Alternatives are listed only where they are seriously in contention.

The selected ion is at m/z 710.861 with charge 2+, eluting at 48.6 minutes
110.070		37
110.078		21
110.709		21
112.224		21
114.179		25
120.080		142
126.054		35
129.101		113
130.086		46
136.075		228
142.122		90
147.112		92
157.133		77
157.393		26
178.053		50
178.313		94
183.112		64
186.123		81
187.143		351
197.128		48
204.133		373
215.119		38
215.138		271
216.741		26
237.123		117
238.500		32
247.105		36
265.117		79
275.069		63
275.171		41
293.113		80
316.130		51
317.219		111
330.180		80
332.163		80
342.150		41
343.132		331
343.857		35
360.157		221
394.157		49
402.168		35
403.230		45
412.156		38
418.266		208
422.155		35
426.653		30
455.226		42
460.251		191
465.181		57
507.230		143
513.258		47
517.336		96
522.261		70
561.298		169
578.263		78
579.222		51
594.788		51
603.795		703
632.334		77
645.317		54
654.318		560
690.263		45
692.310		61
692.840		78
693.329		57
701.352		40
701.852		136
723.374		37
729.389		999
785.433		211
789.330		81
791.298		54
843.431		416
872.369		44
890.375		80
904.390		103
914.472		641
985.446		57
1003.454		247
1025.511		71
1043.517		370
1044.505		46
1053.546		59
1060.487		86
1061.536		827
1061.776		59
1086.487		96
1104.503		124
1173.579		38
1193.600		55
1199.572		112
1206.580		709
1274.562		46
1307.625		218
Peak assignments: 147.112 = y1+ | 204.133 = y2+ | 317.219 = y3+ | 418.266 = y4+ | 517.336 = y5+ | 785.433 = y7+ | 914.472 = y8+ | 1043.517 = y9+ | 522.261 = y9++ | 1206.580 = y10+ | 603.795 = y10++ | 1307.625 = y11+ | 654.318 = y11++ | 215.138 = b2+ | 904.390 = b7+ | 1003.454 = b8+ | 1104.503 = b9+ | 129.101 = y1-H2O+ | 130.086 = y1-NH3+ | 186.123 = y2-H2O+ | 1025.511 = y9-H2O+ | 513.258 = y9-H2O++ | 594.788 = y10-H2O++ | 645.317 = y11-H2O++ | 197.128 = b2-H2O+ | 985.446 = b8-H2O+ | 1086.487 = b9-H2O+ | 1199.572 = b10-H2O+ | 187.143 = a2+ | 701.852 = prec-H2O++ | 237.123 = TY-CO internal | 265.117 = TY internal | 293.113 = YE internal | 422.155 = YEE internal | 110.070 = immonium H | 136.075 = immonium Y
Assignment: ITYEEMHVTIGK (0.99)
PTMs: none; Molecular formula: C63H101N15O20S; Bonds covered: 10 of 11; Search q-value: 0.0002; Neutral mass: 1419.707 Da

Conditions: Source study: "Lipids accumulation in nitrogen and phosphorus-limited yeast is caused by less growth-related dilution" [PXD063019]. The study's record names Yarrowia lipolytica and Rhodotorula toruloides. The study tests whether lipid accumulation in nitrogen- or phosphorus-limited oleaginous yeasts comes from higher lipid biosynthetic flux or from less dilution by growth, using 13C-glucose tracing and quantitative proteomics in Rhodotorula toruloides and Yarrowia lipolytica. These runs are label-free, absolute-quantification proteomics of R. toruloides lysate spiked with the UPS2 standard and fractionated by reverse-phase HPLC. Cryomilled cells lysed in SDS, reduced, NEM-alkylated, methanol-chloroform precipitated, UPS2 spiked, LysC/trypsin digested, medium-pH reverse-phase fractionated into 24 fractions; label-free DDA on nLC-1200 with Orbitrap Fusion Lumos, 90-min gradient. Sample details: strain: IFO0880; material: cells; method: label-free data-dependent acquisition, Orbitrap Fusion Lumos. Cleavage enzyme: trypsin. The technique used to fragment the peptides was HCD.